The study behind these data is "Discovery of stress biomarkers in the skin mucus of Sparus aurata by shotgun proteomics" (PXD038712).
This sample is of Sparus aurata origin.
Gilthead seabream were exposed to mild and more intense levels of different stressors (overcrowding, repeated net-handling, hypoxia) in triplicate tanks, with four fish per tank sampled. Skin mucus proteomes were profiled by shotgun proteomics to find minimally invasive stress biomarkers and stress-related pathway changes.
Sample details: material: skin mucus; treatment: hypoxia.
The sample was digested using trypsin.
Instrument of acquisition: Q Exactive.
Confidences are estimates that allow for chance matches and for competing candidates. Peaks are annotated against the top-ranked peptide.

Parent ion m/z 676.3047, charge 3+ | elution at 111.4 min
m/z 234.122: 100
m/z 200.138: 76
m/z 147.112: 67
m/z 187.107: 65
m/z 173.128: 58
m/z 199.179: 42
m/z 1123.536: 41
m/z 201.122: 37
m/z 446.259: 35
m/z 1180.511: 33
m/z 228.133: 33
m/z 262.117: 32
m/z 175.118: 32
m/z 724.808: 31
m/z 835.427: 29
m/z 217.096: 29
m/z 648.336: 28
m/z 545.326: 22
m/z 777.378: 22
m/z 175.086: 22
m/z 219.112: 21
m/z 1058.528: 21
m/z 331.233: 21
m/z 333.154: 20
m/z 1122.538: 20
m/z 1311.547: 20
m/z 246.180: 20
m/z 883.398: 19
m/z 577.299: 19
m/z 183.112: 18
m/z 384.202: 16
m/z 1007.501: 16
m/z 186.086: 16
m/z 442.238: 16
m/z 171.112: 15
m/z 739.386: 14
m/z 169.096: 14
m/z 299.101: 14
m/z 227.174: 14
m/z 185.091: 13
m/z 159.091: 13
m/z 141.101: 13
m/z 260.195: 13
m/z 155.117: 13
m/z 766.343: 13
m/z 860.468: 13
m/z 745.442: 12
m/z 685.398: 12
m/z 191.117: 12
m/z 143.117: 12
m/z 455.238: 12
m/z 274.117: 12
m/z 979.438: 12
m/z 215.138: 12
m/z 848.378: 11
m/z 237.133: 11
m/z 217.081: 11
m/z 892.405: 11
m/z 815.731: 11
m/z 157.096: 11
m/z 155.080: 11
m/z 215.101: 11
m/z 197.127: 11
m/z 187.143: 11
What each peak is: 147.112: y1 +K; 260.195: y2 +I; 331.233: y3 +A; 446.259: y4 +D; 577.299: y5 +M; 648.336: y6 +A; 777.378: y7 +E; 892.405: y8 +D; 979.438: y9 +S; 1180.511: y11 +SN; 1311.547: y12 +M; 724.808: y13(2+) +H; 883.398: y16(2+) +AFV; 262.117: b2 +NF; 333.154: b3 +A; 234.122: a2; 384.202: int. FVH; 455.238: int. AFVH
Possible identities:
1. NFAFVHMSNSDEAMDAIK | 99%
Chemical formula: C87H131N23O29S2; Monoisotopic mass: 2025.8924 Da; Mass error: -0.1 ppm; Matched intensity: 35%; Bonds covered: 14 of 17; Neutral mass: 2025.892 Da; Residues whose order the peaks leave open: N1-F2, F4-V5, S8-N9